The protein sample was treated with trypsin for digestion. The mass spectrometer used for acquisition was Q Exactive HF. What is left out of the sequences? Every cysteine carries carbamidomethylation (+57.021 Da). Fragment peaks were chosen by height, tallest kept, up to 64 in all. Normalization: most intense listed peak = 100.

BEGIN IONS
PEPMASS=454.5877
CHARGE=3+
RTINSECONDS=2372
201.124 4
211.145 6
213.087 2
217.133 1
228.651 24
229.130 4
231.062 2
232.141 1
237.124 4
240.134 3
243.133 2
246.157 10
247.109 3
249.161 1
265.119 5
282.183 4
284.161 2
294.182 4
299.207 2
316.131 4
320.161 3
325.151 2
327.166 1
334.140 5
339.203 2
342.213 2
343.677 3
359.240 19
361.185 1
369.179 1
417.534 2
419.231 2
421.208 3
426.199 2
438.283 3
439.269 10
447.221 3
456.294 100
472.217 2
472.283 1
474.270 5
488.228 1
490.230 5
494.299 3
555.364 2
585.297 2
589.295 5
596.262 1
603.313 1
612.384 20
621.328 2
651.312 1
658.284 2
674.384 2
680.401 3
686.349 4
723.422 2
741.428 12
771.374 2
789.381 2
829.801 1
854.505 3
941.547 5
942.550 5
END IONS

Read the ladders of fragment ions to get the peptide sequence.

The 3+ precursor ion, m/z 454.5877, has neutral mass 1360.741 Da.

y fragments, read from the C-terminus, starting with one water and one proton (19.018):
y2 246.157: +227.139 = a gap that fits A + R, or L/I + N, or Q + V (order open)
y3 359.240: +113.083 = L/I
y4 456.294: +97.054 = P
y5 555.364: +99.070 = V
y6 612.384: +57.020 = G
y7 741.428: +129.044 = E
y8 854.505: +113.077 = L/I
y9 941.547: +87.042 = S
Difference between MH+ and the last y ion: 420.20 = a stretch of undetermined residues

With a proton (1.007) as the starting point, the b ladder from the N-terminus reads:
b? 320.161: +319.154 = a gap that fits R + Y (order open)
b? 421.208: +101.047 = T
b? 621.328: +200.120 = a gap that fits L/I + S, or T + V (order open)

Sequence with mass gaps: <gap 319.154>TSLEGVPL<gap 227.139>. L = Leu or Ile.

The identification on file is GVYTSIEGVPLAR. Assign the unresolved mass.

319.154 Da is GVY, whose residues add up to 319.153.
227.139 Da is AR, whose residues add up to 227.138.
Peptide mass: 1360.735 Da (calculated).

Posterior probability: 99%
Ions assigned:
internal SI 201.124
internal PL 211.145
y4++ 228.651
y2-NH3 229.130
internal YT-CO 237.124
internal IE 243.133
y2 246.157
internal YT-H2O 247.109
internal YT 265.119
internal PLA 282.183
b3 320.161
y3-NH3 342.213
y3 359.240
b4 421.208
y4-H2O 438.283
y4-NH3 439.269
y4 456.294
b5-H2O 490.230
y5 555.364
b6-H2O 603.313
y6 612.384
b6 621.328
y7-H2O 723.422
y7 741.428
b8-H2O 789.381
y8 854.505
y9 941.547
y9 isotope 942.550